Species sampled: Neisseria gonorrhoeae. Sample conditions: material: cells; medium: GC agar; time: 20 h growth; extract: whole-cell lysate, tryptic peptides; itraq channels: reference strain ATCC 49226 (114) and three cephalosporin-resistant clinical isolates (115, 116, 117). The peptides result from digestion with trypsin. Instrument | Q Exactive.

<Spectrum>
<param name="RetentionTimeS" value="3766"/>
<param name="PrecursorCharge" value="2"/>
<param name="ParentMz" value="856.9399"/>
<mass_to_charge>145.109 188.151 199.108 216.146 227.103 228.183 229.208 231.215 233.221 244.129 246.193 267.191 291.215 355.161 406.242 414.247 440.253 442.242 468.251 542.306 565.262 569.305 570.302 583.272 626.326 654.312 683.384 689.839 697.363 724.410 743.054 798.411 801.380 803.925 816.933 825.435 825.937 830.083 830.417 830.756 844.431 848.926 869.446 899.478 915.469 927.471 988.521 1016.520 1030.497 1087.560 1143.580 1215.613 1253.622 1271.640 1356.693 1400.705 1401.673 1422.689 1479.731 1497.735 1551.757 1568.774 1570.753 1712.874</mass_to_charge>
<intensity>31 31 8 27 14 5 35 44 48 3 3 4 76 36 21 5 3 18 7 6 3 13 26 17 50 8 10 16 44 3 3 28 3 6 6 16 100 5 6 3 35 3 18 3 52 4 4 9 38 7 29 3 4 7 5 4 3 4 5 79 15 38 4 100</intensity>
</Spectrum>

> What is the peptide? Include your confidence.
(itraq4)-APEQLDAFAGYDK(itraq4) [confident]

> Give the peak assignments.
intact tag at 145.11, a1 at 188.15, int PE-CO at 199.11, b1 at 216.15, int PE at 227.10, y1 at 291.22, int PEQ at 355.16, y2 at 406.24, a3 at 414.25, b3 at 442.24, a4 at 542.31, y3 at 569.31, b4 at 570.30, int PEQLD at 583.27, y4 at 626.33, int PEQLDA at 654.31, b5 at 683.38, y5 at 697.36, b6 at 798.41, y6 at 844.43, b7 at 869.45, y7 at 915.47, a8 at 988.52, b8 at 1016.52, y8 at 1030.50, b9 at 1087.56, y9 at 1143.58, y10-H2O at 1253.62, y10 at 1271.64, y12-H2O at 1479.73, y12 at 1497.74, precursor at 1712.87

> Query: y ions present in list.
y1, y2, y3, y4, y5, y6, y7, y8, y9, y10 and y12.

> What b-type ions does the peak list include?
b1, b3, b4, b5, b6, b7, b8 and b9.